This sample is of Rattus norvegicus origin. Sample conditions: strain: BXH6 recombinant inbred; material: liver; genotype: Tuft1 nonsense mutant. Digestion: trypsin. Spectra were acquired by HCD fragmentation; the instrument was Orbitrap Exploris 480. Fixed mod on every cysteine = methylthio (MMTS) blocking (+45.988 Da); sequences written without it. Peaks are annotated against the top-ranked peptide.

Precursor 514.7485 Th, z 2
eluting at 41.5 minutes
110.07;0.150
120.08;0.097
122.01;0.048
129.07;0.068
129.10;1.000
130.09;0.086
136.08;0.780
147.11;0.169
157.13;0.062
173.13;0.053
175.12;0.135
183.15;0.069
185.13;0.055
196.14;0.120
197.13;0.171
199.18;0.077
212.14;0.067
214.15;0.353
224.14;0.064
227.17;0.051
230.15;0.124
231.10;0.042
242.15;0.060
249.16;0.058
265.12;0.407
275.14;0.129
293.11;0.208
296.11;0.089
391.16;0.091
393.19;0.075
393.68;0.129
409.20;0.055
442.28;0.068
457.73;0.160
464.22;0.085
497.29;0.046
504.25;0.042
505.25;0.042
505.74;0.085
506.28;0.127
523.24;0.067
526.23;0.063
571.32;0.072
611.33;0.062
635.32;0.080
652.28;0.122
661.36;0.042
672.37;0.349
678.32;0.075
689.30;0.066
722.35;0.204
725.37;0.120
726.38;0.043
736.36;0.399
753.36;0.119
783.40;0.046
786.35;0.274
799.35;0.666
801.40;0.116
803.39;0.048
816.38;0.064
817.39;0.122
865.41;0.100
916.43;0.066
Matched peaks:
147.11 y1 +K
296.11 y2 +C
409.20 y3 +L
523.24 y4 +N
652.28 y5 +E
799.35 y6 +F
464.22 y7 2+ +K
230.15 b2 +TK
129.10 y1-H2O
130.09 y1-NH3
212.14 b2-H2O
505.74 precursor-H2O 2+
120.08 imm(F)
Top hit: TKFENLCK (confidence 0.99)
Mods: only the fixed ones | Monoisotopic mass: 1027.4831 Da | Precursor mass error: -0.6 ppm | Explained intensity: 30% | Cleavages seen: 7 of 7 | Order taken from the database: none